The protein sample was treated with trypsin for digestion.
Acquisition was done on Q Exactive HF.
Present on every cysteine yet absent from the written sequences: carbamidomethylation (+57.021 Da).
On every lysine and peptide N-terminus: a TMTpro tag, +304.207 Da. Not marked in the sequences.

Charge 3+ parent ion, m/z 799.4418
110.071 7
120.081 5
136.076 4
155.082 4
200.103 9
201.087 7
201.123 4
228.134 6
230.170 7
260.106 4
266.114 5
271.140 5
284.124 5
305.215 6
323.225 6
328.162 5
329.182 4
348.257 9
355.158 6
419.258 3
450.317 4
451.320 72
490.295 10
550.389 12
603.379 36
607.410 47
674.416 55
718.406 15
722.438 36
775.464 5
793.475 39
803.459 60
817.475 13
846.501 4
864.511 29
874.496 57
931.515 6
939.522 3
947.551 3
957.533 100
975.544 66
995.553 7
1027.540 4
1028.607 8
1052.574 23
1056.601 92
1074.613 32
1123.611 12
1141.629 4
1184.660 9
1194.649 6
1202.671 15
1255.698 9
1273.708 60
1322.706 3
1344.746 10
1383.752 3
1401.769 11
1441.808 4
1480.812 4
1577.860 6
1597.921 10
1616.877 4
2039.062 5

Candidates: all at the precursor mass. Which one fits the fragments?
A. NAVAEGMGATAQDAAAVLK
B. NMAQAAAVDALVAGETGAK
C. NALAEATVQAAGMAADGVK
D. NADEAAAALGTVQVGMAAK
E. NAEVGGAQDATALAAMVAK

Answer: C
In terms of matched b and y ions, the counts are 3 for A, 2 for B, 23 for C, 3 for D and 4 for E.

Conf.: high, 99%
Assigned peaks: 957.533 [b7-H2O]; 1056.601 [b8-H2O]; 451.320 [y1]; 975.544 [b7]; 803.459 [b5]; 1273.708 [b10]; 874.496 [b6]; 674.416 [b4]; 607.410 [y3]; 793.475 [y5]; 722.438 [y4]; 603.379 [b3]; 1074.613 [b8]; 864.511 [y6]; 1052.574 [y8]; 1202.671 [b9]; 550.389 [y2]; 1123.611 [y9]; 1401.769 [b12]; 1344.746 [b11]; 490.295 [b2]; 1184.660 [b9-H2O]; 200.103 [int(QA)]; 1255.698 [b10-H2O]; 995.553 [y7]; 201.087 [int(AE)]; 228.134 [int(VQ)]; 1194.649 [y10]; 305.215 [intact tag]; 271.140 [int(QAA)]; 328.162 [int(QAAG)]; 775.464 [y5-H2O]; 846.501 [y6-H2O]; 260.106 [int(AGM)]; 201.123 [int(TV)]; 329.182 [int(TVQ)]; 419.258 [b1]; 947.551 [a7]; 1383.752 [b12-H2O]; 1322.706 [y11]